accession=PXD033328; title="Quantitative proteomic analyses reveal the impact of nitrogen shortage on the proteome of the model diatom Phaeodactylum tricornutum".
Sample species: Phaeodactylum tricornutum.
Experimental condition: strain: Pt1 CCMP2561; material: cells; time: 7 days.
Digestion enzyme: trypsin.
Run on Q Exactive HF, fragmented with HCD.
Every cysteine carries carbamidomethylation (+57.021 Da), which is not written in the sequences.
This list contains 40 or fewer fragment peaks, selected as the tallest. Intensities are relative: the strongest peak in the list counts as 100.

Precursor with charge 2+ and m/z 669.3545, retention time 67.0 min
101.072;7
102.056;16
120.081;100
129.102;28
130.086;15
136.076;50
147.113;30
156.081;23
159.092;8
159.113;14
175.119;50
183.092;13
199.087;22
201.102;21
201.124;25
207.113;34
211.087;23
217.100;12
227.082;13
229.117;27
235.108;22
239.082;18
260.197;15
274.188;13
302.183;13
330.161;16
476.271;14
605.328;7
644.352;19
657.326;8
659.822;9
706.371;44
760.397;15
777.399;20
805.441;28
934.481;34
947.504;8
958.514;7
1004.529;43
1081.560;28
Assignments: 147.113 is y1 | 260.197 is y2 | 476.271 is y4 | 777.399 is y7 | 947.504 is y9 | 1004.529 is y10 | 235.108 is b2 | 129.102 is y1-H2O | 130.086 is y1-NH3 | 217.100 is b2-H2O | 207.113 is a2 | 102.056 is E immonium | 120.081 is F immonium
Proposed sequence: FSVGGLSDVSEIK - very strong, 99%
Modified residues: none | Chemical formula: C59H96N14O21 | Precursor error: +5.2 ppm | Intensity explained: 39% | Bond coverage: 7 of 12 | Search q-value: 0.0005 | Taxon: Phaeodactylum tricornutum | Observed mass: 1336.694 Da | Order not fixed by the main ion series: F1-S2, G5-L6, S7-V9, S10-E11